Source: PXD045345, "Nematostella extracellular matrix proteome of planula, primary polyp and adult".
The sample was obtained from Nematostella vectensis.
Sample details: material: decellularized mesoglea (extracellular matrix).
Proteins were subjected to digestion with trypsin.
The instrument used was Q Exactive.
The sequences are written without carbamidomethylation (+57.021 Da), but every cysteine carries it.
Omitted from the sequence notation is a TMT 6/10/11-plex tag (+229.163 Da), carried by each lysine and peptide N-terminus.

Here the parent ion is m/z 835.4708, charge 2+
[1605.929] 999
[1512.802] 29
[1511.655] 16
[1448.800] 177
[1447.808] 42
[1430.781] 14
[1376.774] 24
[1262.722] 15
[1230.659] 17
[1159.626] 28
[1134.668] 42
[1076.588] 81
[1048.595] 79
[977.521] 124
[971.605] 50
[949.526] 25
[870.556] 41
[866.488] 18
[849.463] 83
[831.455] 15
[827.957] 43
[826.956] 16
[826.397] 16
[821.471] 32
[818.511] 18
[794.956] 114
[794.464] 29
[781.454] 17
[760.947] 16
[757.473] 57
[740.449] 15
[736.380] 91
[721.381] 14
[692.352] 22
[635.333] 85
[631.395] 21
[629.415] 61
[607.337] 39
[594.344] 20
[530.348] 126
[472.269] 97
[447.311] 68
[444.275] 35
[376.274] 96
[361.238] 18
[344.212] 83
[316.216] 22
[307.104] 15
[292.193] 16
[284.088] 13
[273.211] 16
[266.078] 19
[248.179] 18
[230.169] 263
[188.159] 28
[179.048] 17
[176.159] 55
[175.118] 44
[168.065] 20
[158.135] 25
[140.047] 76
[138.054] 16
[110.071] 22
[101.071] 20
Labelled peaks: y1 376.274, y2 447.311, y3 594.344, y5 821.471, b1 344.212, b2 472.269, b3 635.333, b4 736.380, b5 849.463, b6 977.521, b7 1076.588, y3-CH4SO 530.348, y4-CH4SO 629.415, y5-CH4SO 757.473, y6-CH4SO 870.556, y7-CH4SO 971.605, y8-CH4SO 1134.668, y9-CH4SO 1262.722, b5-H2O 831.455, b8-CH4SO 1159.626, b9-CH4SO 1230.659, a1 316.216, a2 444.275, a3 607.337, a6 949.526, a7 1048.595, prec-NH3++ 826.956, Imm-Q 101.071, tag ion 230.169
Matches:
  NQYTLQVM[Oxidation]AK | 0.99
Modifications: oxidation on M8 | Formula: C68[13C]8H126N16[15N]2O21S | Calculated mass: 1668.9275 Da | Precursor mass error: -0.3 ppm | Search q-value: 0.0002